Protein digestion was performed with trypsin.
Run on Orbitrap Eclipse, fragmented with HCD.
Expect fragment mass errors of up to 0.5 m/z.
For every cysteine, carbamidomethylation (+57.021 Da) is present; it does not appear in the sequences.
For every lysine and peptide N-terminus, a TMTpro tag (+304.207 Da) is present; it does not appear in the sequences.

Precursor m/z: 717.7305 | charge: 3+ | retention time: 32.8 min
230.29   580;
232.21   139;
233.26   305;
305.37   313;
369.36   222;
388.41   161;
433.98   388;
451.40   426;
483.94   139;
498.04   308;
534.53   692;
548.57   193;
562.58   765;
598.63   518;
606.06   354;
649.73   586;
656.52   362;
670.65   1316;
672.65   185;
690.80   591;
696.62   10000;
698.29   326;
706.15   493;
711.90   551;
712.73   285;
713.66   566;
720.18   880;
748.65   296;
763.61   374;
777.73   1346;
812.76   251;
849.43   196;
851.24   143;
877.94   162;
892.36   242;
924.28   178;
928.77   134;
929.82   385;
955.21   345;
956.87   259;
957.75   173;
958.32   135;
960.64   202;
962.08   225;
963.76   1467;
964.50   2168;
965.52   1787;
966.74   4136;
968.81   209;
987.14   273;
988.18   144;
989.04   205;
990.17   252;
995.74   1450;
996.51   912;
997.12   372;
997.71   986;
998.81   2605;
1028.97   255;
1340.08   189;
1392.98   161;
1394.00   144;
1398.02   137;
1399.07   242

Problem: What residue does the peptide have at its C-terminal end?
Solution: Lysine (K)

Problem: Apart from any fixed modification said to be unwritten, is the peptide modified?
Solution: Yes. Reportable: oxidation on M9.

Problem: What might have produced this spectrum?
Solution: KEQESEVDM(ox)K
Reliability: secure, 99%
Could also be: none in contention

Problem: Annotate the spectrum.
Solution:
433.98: b2(2+)
451.40: y1
498.04: b3(2+)
562.58: b4(2+)
598.63: y2
606.06: b5(2+)
670.65: b6(2+)
696.62: y3-NH3
713.66: y3
720.18: b7(2+)
777.73: b8(2+)
812.76: y4
966.74: a3

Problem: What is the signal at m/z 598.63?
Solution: It is y2 at m/z 598.63: the last 2 residues (MK), charge 1+.

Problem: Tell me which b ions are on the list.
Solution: b2, b3, b4, b5, b6, b7 and b8.